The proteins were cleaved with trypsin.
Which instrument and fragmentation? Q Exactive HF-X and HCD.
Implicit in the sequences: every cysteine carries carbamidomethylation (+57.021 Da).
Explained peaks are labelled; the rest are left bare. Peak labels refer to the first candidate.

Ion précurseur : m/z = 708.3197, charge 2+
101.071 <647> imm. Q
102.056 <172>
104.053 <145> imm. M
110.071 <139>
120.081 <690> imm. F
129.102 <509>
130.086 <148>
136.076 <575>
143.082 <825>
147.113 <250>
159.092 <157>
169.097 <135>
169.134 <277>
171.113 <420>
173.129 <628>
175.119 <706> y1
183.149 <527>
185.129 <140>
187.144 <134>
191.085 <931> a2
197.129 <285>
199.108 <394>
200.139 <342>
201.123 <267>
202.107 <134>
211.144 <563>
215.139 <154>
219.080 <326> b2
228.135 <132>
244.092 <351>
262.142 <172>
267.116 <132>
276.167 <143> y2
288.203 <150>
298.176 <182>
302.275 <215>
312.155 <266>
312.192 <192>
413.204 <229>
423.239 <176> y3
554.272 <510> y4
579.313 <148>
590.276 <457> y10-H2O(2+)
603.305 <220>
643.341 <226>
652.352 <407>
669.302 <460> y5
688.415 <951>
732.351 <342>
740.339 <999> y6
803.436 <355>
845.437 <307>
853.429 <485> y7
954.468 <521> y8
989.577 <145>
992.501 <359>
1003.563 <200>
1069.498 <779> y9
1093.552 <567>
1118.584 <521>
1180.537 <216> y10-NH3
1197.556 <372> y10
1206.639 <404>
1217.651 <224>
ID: SMQDTLADMFTR [99%]
Modifications: none; Elemental formula: C58H94N16O21S2; Explained intensity: 37%; Order taken from the database: S1-M2
Probable co-eluting peptide: TPVDSIDPLFGVR, 2+, precursor 708.38. Ions: b2 199.108, b3 298.176, b4 413.204, y6 688.415, y7 803.436, y9 1003.563, y10 1118.584, y11 1217.651